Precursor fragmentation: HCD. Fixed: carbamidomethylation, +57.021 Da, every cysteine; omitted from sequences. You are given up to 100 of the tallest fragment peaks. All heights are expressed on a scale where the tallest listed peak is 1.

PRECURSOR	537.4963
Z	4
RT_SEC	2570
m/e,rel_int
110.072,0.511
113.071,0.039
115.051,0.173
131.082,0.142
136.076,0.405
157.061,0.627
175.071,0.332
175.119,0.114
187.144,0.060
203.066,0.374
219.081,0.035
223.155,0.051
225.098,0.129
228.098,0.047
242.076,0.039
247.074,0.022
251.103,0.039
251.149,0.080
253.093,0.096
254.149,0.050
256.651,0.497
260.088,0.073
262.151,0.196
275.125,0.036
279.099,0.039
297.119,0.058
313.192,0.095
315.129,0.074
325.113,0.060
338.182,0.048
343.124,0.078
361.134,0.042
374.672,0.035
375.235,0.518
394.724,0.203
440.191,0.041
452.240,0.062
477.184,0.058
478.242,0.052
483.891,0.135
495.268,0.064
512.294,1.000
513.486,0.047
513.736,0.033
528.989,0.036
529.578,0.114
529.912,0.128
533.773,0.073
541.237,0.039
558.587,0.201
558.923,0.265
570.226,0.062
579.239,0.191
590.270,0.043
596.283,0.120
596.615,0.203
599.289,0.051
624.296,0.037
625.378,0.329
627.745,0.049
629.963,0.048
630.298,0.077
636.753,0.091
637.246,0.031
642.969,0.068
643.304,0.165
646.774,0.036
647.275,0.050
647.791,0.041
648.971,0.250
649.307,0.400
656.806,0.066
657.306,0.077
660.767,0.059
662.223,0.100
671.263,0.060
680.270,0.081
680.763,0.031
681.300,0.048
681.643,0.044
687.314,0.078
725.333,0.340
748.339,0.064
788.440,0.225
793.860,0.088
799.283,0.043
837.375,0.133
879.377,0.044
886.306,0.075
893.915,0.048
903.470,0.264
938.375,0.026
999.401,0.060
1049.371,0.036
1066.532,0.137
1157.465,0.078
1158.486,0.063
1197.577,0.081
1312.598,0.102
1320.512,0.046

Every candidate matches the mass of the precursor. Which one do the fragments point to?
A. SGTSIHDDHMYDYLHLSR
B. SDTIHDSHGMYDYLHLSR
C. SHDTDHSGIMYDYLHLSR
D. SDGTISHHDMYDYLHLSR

Option D, SDGTISHHDMYDYLHLSR. b and y ions matched in the spectrum: 19 for A, 19 for B, 18 for C and 32 for D.

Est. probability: 99%
Marked peaks: 110.072 immonium H; 136.076 immonium Y; 175.071 a(2); 175.119 y(1); 203.066 b(2); 219.081 int. DM-CO; 223.155 int. LH-CO; 225.098 int. SH; 242.076 b(3)-H2O; 247.074 int. DM; 251.103 int. YD-CO; 251.149 int. LH; 253.093 int. HD; 256.651 y(4) 2+; 260.088 b(3); 262.151 y(2); 275.125 int. HH; 279.099 int. YD; 313.192 y(5) 2+; 338.182 int. ISH; 343.124 b(4)-H2O; 361.134 b(4); 375.235 y(3); 394.724 y(6) 2+; 452.240 y(7) 2+; 477.184 int. SHHD; 483.891 y(11) 3+; 495.268 y(4)-NH3; 512.294 y(4); 529.578 y(12) 3+; 529.912 y(12) 3+ iso1; 533.773 y(8) 2+; 558.587 y(13) 3+; 558.923 y(13) 3+ iso1; 596.283 y(14) 3+; 596.615 y(14) 3+ iso1; 599.289 y(9) 2+; 625.378 y(5); 629.963 y(15) 3+; 630.298 y(15) 3+ iso1; 647.791 y(10)-H2O 2+; 648.971 y(16) 3+; 649.307 y(16) 3+ iso1; 656.806 y(10) 2+; 657.306 y(10) 2+ iso1; 671.263 b(12)-H2O 2+; 680.270 b(12) 2+; 687.314 y(17) 3+; 725.333 y(11) 2+; 788.440 y(6); 793.860 y(12) 2+; 837.375 y(13) 2+; 893.915 y(14) 2+; 903.470 y(7); 1066.532 y(8); 1197.577 y(9); 1312.598 y(10)